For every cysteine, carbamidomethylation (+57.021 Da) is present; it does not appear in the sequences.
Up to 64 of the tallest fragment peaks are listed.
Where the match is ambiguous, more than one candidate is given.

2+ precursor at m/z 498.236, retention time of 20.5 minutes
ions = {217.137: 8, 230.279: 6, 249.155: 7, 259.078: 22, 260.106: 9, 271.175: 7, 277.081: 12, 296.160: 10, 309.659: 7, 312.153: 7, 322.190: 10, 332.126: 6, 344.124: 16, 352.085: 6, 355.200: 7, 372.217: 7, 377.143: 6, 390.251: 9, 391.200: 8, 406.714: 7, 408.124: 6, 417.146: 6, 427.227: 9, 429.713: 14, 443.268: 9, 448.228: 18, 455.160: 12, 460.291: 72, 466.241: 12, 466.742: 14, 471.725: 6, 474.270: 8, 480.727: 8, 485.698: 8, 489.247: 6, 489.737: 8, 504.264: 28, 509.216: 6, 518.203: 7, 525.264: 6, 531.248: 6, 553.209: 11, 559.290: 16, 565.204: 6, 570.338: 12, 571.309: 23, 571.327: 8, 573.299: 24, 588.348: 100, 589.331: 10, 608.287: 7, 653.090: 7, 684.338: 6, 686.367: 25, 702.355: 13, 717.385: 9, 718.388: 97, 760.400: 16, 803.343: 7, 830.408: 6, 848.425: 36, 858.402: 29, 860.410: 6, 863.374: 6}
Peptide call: M[Oxidation]EMQATLR, probability 99%
Mods: oxidation on M1; Formula: C39H70N12O14S2; Calculated monoisotopic mass: 994.4576 Da; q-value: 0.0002; From protein: DUF6249 domain-containing protein (CCNA_03893, A0A0H3ICS3); Position in protein: 33-40; Taxon: Caulobacter vibrioides; Precursor neutral mass: 994.457 Da; Order taken from the database: A5-R8
Annotation: y4 460.291; y5 588.348; y7 848.425; b2 277.081; b3 408.124; y2-17 271.175; y3-17 372.217; y4-17 443.268; y5-18 570.338; y5-17 571.327; y6-17 702.355; y7-18 830.408; b2-18 259.078; b3-64 344.124; b7-18 803.343

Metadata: In terms of species, the sample is from Caulobacter vibrioides NA1000. Experimental condition: strain: NA1000; material: whole cells. Proteins were cut into peptides with trypsin. Instrument = timsTOF Pro.